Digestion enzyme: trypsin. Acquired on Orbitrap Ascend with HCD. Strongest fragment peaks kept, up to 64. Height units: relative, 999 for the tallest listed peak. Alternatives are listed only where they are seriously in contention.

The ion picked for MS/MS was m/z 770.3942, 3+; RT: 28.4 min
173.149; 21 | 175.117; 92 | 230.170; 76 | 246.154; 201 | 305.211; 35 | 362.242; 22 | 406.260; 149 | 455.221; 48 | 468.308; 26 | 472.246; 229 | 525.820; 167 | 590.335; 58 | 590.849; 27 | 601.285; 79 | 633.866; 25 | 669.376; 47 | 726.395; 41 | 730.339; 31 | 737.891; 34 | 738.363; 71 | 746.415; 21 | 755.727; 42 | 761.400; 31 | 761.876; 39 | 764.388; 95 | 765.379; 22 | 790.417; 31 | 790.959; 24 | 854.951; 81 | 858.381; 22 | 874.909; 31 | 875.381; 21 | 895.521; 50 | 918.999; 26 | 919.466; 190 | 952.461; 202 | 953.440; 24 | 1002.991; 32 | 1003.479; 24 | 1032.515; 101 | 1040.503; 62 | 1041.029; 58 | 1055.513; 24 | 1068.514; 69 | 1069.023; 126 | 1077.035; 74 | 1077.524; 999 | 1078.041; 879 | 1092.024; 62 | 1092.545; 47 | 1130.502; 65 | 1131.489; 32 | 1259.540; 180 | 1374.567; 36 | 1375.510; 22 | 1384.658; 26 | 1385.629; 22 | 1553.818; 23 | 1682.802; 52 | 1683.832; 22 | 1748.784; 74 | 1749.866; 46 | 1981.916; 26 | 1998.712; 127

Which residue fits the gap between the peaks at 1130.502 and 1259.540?
The residue matching the gap of 129.038 is glutamate (E), residue mass 129.043.

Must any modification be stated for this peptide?
Yes, the peptide carries a TMTpro tag on the N-terminus and a TMTpro tag on K3.

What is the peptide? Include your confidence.
* (tmtpro)-TPK(tmtpro)DESANQEEPEAR (almost certain)

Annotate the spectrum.
y(4) at 472.246, y(14)^2+ at 952.461, y(2) at 246.154, b(11)^2+ at 919.466, y(11) at 1259.540, b(4)^2+ at 525.820, b(1) at 406.260, b(13)^2+ at 1032.515, precursor-H2O^3+ at 764.388, y(1) at 175.117, b(10)^2+ at 854.951, y(5) at 601.285, y(10) at 1130.502, b(5)^2+ at 590.335, y(4)-NH3 at 455.221, b(7)^2+ at 669.376, b(8)^2+ at 726.395, y(12) at 1374.567, tag ion at 305.211, y(6) at 730.339, b(9)^2+ at 790.417, b(3)^2+ at 468.308, b(6)^2+ at 633.866, y(7) at 858.381

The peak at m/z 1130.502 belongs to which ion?
mz=1130.502; ion=y(10); description=the last 10 residues (SANQEEPEAR), charge 1+

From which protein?
Vasodilator-stimulated phosphoprotein (VASP, P50552, Homo sapiens), residues 284 to 298.

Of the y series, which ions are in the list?
y1, y2, y4, y5, y6, y7, y10, y11, y12 and y14.